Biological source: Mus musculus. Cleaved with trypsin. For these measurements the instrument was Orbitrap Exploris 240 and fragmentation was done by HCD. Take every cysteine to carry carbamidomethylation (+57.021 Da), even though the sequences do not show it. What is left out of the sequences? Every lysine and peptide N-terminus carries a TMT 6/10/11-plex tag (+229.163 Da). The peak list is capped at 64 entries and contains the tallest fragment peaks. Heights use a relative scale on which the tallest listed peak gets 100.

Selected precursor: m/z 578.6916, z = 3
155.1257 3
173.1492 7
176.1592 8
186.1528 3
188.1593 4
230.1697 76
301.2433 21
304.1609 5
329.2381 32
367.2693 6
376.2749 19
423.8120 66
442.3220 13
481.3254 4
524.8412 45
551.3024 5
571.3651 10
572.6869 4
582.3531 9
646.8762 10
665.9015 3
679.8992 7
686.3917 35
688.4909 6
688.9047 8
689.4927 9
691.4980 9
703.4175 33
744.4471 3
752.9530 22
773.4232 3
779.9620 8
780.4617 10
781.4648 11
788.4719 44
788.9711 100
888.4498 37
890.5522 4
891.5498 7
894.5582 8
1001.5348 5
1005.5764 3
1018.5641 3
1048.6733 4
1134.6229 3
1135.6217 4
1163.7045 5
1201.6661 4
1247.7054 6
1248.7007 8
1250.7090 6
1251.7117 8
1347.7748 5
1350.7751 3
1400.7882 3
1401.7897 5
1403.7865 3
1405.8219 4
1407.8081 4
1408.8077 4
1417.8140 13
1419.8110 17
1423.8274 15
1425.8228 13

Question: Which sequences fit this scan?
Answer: VLEDSDLKK
Posterior probability: 99%

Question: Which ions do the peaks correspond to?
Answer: 230.1697 whole tag; 301.2433 a1; 329.2381 b1; 367.2693 y2(2+); 376.2749 y1; 423.8120 y3(2+); 442.3220 b2; 481.3254 y4(2+); 524.8412 y5(2+); 571.3651 b3; 572.6869 precursor-H2O(3+); 582.3531 y6(2+); 646.8762 y7(2+); 679.8992 b8(2+); 686.3917 b4; 703.4175 y8(2+); 773.4232 b5; 888.4498 b6; 1001.5348 b7; 1048.6733 y5; 1163.7045 y6; 1405.8219 y8